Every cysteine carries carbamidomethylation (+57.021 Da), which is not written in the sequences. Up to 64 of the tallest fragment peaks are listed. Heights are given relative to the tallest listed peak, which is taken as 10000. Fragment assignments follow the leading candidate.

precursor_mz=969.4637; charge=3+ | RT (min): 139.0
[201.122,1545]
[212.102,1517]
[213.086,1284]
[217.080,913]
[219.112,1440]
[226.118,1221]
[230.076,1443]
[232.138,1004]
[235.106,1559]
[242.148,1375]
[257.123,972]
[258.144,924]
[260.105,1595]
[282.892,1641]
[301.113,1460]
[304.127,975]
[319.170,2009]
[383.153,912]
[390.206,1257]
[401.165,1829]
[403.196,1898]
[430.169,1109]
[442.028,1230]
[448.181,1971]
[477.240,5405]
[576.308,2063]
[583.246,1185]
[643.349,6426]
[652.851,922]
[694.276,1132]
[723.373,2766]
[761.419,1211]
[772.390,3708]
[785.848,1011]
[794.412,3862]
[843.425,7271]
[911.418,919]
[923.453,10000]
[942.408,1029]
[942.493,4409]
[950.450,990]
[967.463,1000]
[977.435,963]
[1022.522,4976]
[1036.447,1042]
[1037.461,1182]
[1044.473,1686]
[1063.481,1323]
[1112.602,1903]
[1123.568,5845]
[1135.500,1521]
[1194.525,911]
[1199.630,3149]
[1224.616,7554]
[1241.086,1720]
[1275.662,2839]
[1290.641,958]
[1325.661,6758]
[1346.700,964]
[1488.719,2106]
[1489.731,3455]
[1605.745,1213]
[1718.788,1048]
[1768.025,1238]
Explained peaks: y2 +GR 232.138 | y3 +S 319.170 | y6 +PNL 643.349 | y7 +E 772.390 | y8 +A 843.425 | y9 +V 942.493 | y11 +GL 1112.602 | y12 +S 1199.630 | b2 +SF 235.106 | b10 1036.447 | b12 +AS 1194.525 | b3-H2O 304.127 | b4-H2O 403.196 | internal NAA 257.123 | internal ISG 258.144 | internal PSTD 401.165
Leading candidate: SFSVIDDSNAASPSTDISGLVAEPNLSGR
Conf.: probable, 90%
Mods: none
Elemental formula: C122H196N34O48
Calculated mass: 2905.3941 Da
Precursor mass error: -8.5 ppm
Intensity explained: 28%
Cleavages seen: 11 of 28
Observed mass: 2905.369 Da
Probable second peptide in the scan: FAGGDYTTTVEAFVSASGR (2+, m/z 968.46): b2 219.112 | y4 390.206 | b5 448.181 | y5 477.240 | y6 576.308 | y7 723.373 | y8 794.412 | y9 923.453 | y10 1022.522 | y11 1123.568 | y12 1224.616 | y13 1325.661 | y14 1488.719

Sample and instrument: The sample derives from Sparus aurata. Experimental condition: material: skin mucus; treatment: repeated net-handling. enzyme=trypsin. Instrument: Q Exactive.